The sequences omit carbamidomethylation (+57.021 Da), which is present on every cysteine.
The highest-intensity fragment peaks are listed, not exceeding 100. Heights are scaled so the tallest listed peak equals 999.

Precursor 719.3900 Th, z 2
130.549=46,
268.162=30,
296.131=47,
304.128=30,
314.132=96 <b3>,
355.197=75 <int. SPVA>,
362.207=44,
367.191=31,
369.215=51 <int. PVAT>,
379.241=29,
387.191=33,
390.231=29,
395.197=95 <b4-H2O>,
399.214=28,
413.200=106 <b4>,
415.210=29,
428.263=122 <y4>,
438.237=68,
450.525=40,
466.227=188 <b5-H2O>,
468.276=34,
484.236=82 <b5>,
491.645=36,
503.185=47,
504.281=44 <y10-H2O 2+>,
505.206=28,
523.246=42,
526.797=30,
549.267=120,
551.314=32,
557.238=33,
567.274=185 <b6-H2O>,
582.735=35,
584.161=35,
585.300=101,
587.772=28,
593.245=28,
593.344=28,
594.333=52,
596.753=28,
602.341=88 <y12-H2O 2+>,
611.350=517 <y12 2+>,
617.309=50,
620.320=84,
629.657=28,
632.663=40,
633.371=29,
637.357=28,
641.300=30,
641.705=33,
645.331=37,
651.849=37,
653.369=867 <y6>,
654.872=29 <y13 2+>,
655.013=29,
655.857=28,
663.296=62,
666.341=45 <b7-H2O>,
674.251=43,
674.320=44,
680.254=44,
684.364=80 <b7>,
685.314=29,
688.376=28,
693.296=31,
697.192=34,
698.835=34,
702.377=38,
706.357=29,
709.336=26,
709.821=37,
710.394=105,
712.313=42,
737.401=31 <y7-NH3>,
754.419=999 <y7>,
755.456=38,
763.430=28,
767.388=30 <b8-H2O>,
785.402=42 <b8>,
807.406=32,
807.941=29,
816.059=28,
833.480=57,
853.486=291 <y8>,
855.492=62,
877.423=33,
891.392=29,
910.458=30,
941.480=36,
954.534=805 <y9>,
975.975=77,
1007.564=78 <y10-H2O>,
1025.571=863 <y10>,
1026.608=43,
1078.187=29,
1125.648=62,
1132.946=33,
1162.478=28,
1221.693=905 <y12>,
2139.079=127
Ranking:
1. ESPVATVTPQGPVR - 99%
Mods: none
Bond coverage: 9 of 13
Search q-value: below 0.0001
Order not shown by the fragments: P9-Q10, G11-R14

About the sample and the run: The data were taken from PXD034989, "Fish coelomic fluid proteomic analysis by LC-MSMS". Protease used: trypsin. Analysis was carried out on timsTOF Pro.